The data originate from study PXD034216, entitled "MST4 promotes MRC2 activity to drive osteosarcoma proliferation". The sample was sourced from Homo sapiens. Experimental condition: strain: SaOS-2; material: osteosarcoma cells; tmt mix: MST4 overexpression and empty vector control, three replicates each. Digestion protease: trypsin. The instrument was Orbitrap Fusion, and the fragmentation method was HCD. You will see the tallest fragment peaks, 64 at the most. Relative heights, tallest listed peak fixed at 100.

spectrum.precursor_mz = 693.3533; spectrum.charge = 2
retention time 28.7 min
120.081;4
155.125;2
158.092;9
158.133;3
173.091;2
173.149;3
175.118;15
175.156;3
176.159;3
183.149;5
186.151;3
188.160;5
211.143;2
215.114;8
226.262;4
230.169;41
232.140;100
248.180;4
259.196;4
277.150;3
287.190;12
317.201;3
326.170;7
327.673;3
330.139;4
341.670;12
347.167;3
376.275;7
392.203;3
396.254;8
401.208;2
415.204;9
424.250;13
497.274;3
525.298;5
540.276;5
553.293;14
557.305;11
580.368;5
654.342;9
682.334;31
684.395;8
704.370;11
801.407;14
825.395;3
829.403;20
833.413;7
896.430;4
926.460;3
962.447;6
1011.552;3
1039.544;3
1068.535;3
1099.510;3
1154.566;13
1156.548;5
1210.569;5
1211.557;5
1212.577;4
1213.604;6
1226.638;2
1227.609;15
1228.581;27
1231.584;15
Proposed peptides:
* [TMT6plex]-GHEEFPLDGR - very strong
Modifications: a TMT 6/10/11-plex tag on the N-terminus
Chemical formula: C58[13C]4H93N16[15N]O19
Calculated monoisotopic mass: 1384.6938 Da
Precursor error: -1.3 ppm
Intensity explained: 69%
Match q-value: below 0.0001
Species: Homo sapiens
Order not shown by the fragments: none
Peak identities:
120.081	Imm-F
158.092	y1-NH3
175.118	y1
183.149	int(PL-CO)
211.143	int(PL)
215.114	y2-NH3
230.169	whole tag
232.140	y2
259.196	a1
287.190	b1
326.170	int(PLD)
330.139	y3-NH3
347.167	y3
396.254	a2
415.204	b5²⁺
424.250	b2
525.298	a3
540.276	y5-NH3
553.293	b3
557.305	y5
654.342	a4
682.334	b4
704.370	y6
801.407	a5
829.403	b5
833.413	y7
926.460	b6
962.447	y8
1039.544	b7
1099.510	y9
1154.566	b8